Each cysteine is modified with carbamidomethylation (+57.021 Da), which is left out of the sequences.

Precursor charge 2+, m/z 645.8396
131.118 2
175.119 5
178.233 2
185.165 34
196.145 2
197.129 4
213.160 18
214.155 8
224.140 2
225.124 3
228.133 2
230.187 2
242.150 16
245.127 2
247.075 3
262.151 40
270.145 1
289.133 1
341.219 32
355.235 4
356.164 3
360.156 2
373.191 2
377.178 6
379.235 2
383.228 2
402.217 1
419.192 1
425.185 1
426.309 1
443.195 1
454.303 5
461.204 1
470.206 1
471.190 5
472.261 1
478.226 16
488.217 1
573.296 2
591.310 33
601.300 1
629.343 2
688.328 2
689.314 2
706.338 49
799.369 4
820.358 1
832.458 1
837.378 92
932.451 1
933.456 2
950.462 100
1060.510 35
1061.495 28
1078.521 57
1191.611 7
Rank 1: VLQLMDLTDSR
Posterior probability: 0.99
Mods: none
Calculated mass: 1289.6649 Da
Error: -0.2 ppm
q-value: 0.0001
Neutral mass: 1289.665 Da
Order not shown by the fragments: none
Peak assignments: y1+ 175.119; a2+ 185.165; b2+ 213.160; int LQ-CO 214.155; int LQ 242.150; y2-NH3+ 245.127; int MD 247.075; y2+ 262.151; b3+ 341.219; int LQL 355.235; int LMD 360.156; int QLM 373.191; y3+ 377.178; y7++ 419.192; a4+ 426.309; b4+ 454.303; y4-NH3+ 461.204; y4+ 478.226; int QLMD 488.217; y5-H2O+ 573.296; y5+ 591.310; y6-H2O+ 688.328; y6-NH3+ 689.314; y6+ 706.338; y7-NH3+ 820.358; y7+ 837.378; y8-H2O+ 932.451; y8+ 950.462; y9-H2O+ 1060.510; y9-NH3+ 1061.495; y9+ 1078.521; y10+ 1191.611

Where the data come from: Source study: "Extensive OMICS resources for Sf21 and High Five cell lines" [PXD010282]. Organisms in this study: Spodoptera frugiperda and Trichoplusia ni. The sample: strain: High Five; material: cells; extract: tryptic peptides, high pH reversed-phase prefractionated; method: MaxQuant Andromeda peak list, HCD FTMS. Proteolytic enzyme: trypsin. Fragment peaks have been charge-reduced to 1+ wherever their charge could be determined.